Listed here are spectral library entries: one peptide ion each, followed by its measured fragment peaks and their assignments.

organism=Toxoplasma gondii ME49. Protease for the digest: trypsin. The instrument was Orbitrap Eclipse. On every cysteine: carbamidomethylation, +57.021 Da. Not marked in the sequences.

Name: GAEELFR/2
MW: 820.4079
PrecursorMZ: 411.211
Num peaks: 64
72.081 24
74.060 4
84.044 18 imm E-H2O
84.080 20
86.096 100 imm L/I
87.055 4
88.039 4
101.071 89 a2
102.055 42 imm E
110.071 11
113.071 5
115.086 7
116.070 5
120.080 31 imm F
129.066 45 b2
129.102 23
130.086 5
136.075 9
143.118 6
147.113 11
155.082 4
158.092 8 y1-NH3
159.076 7
173.092 13 int. AE-CO
173.128 38
175.119 69 y1
183.113 5
190.097 6
195.076 5
199.181 7
201.087 5 int. AE
201.123 6
212.105 5
213.087 9
221.128 8
231.098 9 int. EE-CO
233.166 5
241.082 12 int. EE-H2O
244.165 4
249.124 4
259.092 12 int. EE
294.649 8
305.161 17 y2-NH3
322.188 54 y2
332.193 4
354.169 5
359.241 7
368.229 13
418.244 7 y3-NH3
435.272 61 y3
451.228 8
460.252 4
474.269 13
515.261 6
546.306 14 y4-H2O
559.323 10
564.315 79 y4
573.337 5
585.296 5
588.289 11
595.328 5
675.347 30 y5-H2O
693.357 82 y5
802.382 6
How sure: very high, 99%